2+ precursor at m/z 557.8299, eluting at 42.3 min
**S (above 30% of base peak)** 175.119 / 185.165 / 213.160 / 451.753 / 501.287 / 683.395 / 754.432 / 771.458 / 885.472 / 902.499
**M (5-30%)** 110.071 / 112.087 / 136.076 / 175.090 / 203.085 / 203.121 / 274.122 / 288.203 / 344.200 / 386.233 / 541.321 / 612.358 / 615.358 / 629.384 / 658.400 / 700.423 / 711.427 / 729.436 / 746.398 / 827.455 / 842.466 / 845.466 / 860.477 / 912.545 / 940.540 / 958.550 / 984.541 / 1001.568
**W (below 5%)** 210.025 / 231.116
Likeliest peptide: LVMAAANRLR
Certainty: 0.99
Modified residues: none; Monoisotopic mass: 1113.6441 Da; Precursor error: +1.0 ppm; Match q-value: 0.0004; Precursor neutral mass: 1113.645 Da; Residues the ladder does not order: A6-R8
Ions assigned:
112.087: imm R-17
175.090: internal MA-28
175.119: y1
185.165: a2
203.085: internal MA
203.121: internal VM-28
213.160: b2
231.116: internal VM
274.122: internal MAA
288.203: y2
344.200: b3
386.233: y7^2+
451.753: y8^2+
501.287: y9^2+
541.321: y4-17
612.358: y5-17
629.384: y5
683.395: y6-17
700.423: y6
754.432: y7-17
771.458: y7
827.455: b8
885.472: y8-17
902.499: y8
912.545: a9
940.540: b9
984.541: y9-17
1001.568: y9

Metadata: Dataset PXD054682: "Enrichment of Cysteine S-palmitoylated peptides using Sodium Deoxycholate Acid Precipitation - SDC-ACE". Species in the dataset: Acyrthosiphon pisum and Mus musculus. Sample details: material: tissue membrane protein fraction (pooled TMT mix of six tissues); tmt channels: kidney, heart, brain, liver, brown adipose tissue, white adipose tissue (2 replicates each), tissue mixture; extract: SDC-ACE enriched de-palmitoylated peptides; method: TMTpro labelling, high pH RP fractionation, Orbitrap Exploris 480, HCD; fraction: high pH fraction 05. Digestion was done with trypsin. The spectra were recorded with HCD fragmentation.